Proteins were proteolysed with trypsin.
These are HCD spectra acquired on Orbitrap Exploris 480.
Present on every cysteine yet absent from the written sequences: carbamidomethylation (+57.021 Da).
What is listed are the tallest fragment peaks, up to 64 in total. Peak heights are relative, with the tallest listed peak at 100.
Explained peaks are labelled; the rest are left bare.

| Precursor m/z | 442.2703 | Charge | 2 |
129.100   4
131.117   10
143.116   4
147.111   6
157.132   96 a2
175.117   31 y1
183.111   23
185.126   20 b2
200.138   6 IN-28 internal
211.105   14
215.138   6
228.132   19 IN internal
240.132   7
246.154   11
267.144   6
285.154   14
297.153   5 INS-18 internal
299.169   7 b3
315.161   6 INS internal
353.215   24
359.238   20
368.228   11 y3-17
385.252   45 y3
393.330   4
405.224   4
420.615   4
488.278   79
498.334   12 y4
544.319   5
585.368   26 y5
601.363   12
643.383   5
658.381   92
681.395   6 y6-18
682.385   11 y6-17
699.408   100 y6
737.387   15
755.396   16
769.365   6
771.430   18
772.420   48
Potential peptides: {"AINSIPLR": "50%", "AINSIPIR": "50%"}
The sequence fits with Ile and with Leu.
Observed mass: 882.526 Da